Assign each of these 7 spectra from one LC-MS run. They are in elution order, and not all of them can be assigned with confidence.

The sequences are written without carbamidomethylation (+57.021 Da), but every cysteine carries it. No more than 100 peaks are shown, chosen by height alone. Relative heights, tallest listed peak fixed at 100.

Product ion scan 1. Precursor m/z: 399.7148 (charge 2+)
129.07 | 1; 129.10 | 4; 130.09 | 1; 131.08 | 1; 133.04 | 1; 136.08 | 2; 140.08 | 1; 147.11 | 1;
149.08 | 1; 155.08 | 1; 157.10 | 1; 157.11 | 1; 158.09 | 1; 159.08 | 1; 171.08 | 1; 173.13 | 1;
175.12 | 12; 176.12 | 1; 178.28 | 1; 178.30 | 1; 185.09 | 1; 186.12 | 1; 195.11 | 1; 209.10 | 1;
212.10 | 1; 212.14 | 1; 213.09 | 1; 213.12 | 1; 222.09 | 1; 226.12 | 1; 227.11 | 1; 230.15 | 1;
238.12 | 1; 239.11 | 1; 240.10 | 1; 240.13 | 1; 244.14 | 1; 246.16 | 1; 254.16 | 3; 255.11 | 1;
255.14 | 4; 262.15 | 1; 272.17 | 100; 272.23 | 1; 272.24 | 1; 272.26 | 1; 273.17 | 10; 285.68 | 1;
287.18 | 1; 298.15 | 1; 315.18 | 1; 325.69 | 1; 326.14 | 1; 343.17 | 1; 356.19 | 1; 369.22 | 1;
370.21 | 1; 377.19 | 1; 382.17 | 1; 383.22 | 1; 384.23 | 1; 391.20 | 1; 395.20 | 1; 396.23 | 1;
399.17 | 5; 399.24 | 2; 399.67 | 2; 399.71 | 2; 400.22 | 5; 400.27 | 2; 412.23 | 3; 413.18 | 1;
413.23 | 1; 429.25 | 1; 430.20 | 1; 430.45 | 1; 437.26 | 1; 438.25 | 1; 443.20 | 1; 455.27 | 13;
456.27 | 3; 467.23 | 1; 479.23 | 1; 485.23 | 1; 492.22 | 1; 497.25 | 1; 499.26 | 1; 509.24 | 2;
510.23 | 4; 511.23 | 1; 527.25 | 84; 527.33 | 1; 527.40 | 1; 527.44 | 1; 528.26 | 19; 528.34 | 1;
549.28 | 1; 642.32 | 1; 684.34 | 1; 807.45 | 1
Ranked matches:
1) PRSADPR (0.55)
Measured neutral mass: 797.415 Da
Identified fragments: 131.08 internal SA-CO, 157.11 y1-H2O, 158.09 y1-NH3, 159.08 internal SA, 175.12 y1, 176.12 y1 isotope, 185.09 internal DP-CO, 213.09 internal DP, 244.14 internal RS, 254.16 b2, 255.14 y2-NH3, 272.17 y2, 315.18 internal RSA, 384.23 a4, 391.20 precursor-NH3++, 395.20 b4-NH3, 399.71 precursor++, 412.23 b4, 413.23 b4 isotope, 499.26 a5, 509.24 b5-H2O, 510.23 b5-NH3, 511.23 b5-NH3 isotope, 527.25 b5, 684.34 y6-NH3

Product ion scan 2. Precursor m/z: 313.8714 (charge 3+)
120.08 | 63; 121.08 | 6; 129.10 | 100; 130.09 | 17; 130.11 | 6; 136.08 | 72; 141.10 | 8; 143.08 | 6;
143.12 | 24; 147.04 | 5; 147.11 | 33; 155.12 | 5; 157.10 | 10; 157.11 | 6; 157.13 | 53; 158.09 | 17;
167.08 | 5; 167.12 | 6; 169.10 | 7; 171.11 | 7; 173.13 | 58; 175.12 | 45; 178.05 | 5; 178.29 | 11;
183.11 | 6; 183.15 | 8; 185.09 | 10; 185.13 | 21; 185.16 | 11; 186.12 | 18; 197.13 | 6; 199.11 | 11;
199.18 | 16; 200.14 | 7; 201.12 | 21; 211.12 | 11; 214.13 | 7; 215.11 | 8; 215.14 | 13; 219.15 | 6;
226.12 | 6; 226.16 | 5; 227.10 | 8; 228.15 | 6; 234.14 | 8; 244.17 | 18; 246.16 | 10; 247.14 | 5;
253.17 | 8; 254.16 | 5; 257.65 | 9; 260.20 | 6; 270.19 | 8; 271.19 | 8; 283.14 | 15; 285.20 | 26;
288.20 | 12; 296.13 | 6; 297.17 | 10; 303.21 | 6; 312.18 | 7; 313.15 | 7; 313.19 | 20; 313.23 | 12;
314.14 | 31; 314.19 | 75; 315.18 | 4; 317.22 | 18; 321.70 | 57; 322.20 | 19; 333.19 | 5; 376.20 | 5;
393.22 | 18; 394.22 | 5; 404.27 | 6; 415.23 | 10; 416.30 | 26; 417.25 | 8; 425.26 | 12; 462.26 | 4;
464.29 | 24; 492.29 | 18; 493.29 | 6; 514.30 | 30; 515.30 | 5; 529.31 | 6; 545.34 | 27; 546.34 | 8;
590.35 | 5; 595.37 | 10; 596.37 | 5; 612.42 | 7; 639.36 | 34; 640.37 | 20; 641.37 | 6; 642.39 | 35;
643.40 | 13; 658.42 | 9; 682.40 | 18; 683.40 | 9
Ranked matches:
1) ALLPELRK (0.95)
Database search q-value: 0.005; Measured neutral mass: 938.592 Da
Identified fragments: 129.10 y1-H2O, 130.09 y1-NH3, 130.11 y1-H2O isotope, 147.11 y1, 157.13 a2, 167.12 b2-H2O, 185.13 b2, 200.14 y3-NH3++, 285.20 y2-H2O, 303.21 y2, 321.70 y5++, 322.20 y5++ isotope, 416.30 y3, 545.34 y4, 546.34 y4 isotope, 642.39 y5, 643.40 y5 isotope

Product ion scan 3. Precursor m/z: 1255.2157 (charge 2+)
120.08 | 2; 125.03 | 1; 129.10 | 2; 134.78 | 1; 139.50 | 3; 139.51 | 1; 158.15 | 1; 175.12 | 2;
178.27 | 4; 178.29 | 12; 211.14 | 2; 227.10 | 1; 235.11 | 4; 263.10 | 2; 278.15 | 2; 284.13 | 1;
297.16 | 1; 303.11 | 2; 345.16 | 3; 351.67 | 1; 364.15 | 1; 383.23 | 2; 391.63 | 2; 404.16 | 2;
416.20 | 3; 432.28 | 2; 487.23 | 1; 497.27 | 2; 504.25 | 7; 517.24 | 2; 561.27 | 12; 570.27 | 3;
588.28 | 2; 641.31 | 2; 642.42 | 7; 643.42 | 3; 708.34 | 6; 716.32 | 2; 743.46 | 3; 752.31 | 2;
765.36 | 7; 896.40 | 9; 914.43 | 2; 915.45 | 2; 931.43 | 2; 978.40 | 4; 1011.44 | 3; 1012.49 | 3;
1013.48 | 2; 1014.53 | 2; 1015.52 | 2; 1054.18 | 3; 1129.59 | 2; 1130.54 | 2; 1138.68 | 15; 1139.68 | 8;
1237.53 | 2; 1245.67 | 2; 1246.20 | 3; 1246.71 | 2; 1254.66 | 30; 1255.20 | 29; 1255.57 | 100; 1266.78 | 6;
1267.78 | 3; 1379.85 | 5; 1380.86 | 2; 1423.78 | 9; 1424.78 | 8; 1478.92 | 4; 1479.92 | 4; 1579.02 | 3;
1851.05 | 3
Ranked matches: no confident match
Measured neutral mass: 2508.417 Da

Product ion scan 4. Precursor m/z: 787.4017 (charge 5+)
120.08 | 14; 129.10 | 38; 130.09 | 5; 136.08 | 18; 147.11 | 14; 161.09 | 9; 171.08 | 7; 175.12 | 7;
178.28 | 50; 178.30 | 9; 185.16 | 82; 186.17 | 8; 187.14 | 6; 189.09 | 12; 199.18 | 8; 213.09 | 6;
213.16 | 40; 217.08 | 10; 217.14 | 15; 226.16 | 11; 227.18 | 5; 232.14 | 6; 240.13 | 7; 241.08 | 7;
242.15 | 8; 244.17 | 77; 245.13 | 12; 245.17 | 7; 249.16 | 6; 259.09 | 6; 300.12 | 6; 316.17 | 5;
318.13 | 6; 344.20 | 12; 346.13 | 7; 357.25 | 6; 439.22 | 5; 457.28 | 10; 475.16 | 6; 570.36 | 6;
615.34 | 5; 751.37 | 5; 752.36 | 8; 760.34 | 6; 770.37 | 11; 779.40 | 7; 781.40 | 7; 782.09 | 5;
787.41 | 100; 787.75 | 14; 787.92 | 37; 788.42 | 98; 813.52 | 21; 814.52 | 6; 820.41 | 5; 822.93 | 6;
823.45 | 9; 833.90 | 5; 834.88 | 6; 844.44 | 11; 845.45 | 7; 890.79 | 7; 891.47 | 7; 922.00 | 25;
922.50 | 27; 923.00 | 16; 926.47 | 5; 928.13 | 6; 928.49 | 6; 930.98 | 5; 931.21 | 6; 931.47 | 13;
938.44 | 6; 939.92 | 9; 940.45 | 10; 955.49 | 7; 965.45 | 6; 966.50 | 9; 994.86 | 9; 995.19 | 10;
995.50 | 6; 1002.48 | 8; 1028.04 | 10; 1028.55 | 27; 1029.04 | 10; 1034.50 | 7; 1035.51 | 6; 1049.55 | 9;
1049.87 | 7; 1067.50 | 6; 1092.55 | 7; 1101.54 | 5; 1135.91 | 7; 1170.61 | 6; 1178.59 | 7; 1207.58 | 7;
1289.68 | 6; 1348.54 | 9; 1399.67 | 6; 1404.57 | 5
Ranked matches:
1) VLTSEEEYSLLSDKHFPDPTASSEKNSQPFVLLPK (0.90)
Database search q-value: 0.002; Measured neutral mass: 3931.972 Da
Identified fragments: 120.08 Imm-F, 129.10 y1-H2O, 130.09 y1-NH3, 136.08 Imm-Y, 147.11 y1, 185.16 a2, 186.17 a2 isotope, 213.16 b2, 226.16 y2-H2O, 244.17 y2, 245.17 y2 isotope, 300.12 internal TSE-H2O, 318.13 internal TSE, 344.20 internal PFV, 346.13 internal SEE, 357.25 y3, 457.28 internal PFVL, 570.36 internal PFVLL, 770.37 b7-H2O, 813.52 y7, 814.52 y7 isotope, 922.00 y17++, 922.50 y17++ isotope, 923.00 y17++ 2nd isotope, 994.86 y27+++, 995.19 y27+++ isotope, 1028.04 y19++

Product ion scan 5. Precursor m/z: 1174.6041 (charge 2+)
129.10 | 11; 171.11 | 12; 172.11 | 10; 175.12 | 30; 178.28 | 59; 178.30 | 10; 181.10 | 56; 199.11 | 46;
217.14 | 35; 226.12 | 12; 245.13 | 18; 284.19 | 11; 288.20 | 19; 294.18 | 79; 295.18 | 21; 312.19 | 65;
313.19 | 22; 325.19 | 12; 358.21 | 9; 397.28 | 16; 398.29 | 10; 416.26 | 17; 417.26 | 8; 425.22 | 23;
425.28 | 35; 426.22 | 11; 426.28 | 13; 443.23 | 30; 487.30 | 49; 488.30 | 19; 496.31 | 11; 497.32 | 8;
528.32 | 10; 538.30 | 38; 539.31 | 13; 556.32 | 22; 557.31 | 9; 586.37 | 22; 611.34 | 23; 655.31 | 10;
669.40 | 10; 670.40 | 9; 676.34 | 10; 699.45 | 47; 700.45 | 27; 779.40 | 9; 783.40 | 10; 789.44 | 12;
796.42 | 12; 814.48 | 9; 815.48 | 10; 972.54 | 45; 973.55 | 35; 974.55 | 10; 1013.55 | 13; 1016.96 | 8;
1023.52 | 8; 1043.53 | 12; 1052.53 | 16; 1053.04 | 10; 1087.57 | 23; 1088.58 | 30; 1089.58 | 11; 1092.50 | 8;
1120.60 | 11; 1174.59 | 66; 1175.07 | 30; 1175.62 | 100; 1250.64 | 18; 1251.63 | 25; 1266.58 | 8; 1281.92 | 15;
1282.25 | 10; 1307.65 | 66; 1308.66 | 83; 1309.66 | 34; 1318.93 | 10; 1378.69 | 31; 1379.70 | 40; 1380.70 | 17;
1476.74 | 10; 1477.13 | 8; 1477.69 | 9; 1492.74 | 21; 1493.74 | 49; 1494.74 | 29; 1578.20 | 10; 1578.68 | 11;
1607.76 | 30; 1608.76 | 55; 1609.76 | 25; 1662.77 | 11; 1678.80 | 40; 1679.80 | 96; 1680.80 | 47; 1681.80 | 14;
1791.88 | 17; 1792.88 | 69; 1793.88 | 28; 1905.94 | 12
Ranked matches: no reliable match
Measured neutral mass: 2347.194 Da
Part of the spectrum fits: MLPTIIADNAGYDSADLVAQLR (2+, m/z 1174.10): 175.12 y1, 245.13 b2, 288.20 y2, 416.26 y3, 443.23 b4, 487.30 y4, 556.32 b5, 586.37 y5, 699.45 y6, 814.48 y7, 972.54 y9, 1250.64 y11, 1307.65 y12, 1378.69 y13, 1492.74 y14, 1607.76 y15, 1678.80 y16, 1791.88 y17

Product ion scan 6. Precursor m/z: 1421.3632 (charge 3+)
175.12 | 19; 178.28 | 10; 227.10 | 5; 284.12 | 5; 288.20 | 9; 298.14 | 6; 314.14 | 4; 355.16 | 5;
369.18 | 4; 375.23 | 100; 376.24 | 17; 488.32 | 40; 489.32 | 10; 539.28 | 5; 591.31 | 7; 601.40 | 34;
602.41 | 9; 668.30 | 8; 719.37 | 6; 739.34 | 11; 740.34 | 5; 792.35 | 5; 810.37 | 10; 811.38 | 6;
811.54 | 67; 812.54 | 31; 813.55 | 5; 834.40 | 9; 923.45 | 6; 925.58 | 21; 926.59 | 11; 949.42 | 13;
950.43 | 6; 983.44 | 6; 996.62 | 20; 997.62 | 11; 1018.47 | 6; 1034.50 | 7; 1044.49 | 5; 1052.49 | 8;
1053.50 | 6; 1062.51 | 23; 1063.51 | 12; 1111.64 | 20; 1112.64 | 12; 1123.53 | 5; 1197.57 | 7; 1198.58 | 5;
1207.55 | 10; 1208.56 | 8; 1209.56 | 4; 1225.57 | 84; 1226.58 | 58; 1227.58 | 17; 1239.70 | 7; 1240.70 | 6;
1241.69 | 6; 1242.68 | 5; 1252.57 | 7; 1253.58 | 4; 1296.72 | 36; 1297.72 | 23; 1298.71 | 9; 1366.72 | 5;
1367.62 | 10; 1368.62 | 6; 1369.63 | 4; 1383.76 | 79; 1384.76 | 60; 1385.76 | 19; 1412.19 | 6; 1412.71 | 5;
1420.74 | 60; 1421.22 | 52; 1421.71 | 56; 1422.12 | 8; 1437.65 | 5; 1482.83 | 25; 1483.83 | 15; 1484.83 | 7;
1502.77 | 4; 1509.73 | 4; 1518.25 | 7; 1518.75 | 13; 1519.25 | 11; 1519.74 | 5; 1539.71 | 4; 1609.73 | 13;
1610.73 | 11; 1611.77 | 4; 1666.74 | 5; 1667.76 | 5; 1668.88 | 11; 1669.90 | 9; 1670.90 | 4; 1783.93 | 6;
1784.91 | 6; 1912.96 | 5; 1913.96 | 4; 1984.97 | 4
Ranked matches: not identified
Measured neutral mass: 4261.068 Da

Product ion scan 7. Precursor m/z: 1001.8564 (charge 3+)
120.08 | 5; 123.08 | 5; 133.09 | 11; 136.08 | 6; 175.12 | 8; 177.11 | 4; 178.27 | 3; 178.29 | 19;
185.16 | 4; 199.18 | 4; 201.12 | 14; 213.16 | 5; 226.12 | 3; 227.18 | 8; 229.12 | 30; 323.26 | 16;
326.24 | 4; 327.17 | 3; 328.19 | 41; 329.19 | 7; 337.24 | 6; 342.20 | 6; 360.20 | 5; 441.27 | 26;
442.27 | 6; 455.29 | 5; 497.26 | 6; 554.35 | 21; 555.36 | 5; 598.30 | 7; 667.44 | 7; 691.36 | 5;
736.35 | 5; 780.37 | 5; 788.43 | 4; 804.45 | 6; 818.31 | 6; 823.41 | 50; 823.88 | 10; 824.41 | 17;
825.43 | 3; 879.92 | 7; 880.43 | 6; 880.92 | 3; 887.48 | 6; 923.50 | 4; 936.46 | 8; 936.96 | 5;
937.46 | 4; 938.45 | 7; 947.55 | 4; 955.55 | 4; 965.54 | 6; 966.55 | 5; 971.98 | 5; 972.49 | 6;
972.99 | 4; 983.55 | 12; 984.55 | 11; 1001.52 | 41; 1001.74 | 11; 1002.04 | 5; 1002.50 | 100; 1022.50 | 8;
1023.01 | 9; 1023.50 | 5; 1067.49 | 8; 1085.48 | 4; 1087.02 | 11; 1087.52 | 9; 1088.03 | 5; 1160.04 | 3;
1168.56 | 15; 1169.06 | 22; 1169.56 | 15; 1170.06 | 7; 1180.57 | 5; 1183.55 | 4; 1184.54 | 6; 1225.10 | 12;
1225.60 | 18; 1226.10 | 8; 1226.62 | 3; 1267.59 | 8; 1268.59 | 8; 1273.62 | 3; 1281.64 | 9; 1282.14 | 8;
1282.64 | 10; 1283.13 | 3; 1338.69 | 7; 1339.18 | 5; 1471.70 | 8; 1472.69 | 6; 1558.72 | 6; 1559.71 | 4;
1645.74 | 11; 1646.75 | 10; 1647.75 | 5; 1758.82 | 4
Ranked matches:
1) DLVILLYETALLSSGFSLEDPQTHANR at M+1 (0.90)
Measured neutral mass: 3002.547 Da (M+1 peak)
Identified fragments: 120.08 Imm-F, 136.08 Imm-Y, 175.12 y1, 185.16 internal LV-CO, 199.18 internal IL-CO, 201.12 a2, 213.16 internal LV, 226.12 internal PQ, 227.18 internal IL, 229.12 b2, 326.24 internal LVI, 327.17 internal PQT, 328.19 b3, 329.19 b3 isotope, 360.20 y3, 441.27 b4, 442.27 b4 isotope, 497.26 y4, 554.35 b5, 555.36 b5 isotope, 598.30 y5, 667.44 b6, 736.35 y13++, 823.41 y7, 824.41 y7 isotope, 879.92 y16++, 936.46 y17++, 936.96 y17++ isotope, 937.46 y17++ 2nd isotope, 938.45 y8, 971.98 y18++, 1001.52 precursor+++, 1022.50 y19++, 1023.01 y19++ isotope, 1023.50 y19++ 2nd isotope, 1067.49 y9, 1087.02 y20++, 1087.52 y20++ isotope, 1168.56 y21++, 1169.06 y21++ isotope, 1169.56 y21++ 2nd isotope, 1170.06 y21++ 3rd isotope, 1180.57 y10, 1225.10 y22++, 1225.60 y22++ isotope, 1226.10 y22++ 2nd isotope, 1267.59 y11, 1268.59 y11 isotope, 1281.64 y23++, 1282.14 y23++ isotope, 1282.64 y23++ 2nd isotope, 1471.70 y13, 1472.69 y13 isotope, 1558.72 y14, 1559.71 y14 isotope, 1645.74 y15, 1646.75 y15 isotope, 1647.75 y15 2nd isotope, 1758.82 y16

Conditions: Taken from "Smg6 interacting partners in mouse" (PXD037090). Source species: Mus musculus. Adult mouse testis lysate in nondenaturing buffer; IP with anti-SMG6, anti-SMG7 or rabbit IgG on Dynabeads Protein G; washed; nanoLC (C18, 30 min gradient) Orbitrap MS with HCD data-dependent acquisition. Experimental condition: material: chromatoid body from testis; genotype: Smg6 germ-cell conditional knockout (Ngn3-Cre); extract: DDX4 immunoprecipitation (chromatoid body isolation). The digest was prepared with trypsin. The mass spectrometer used was LTQ Orbitrap Elite, with HCD as the fragmentation method.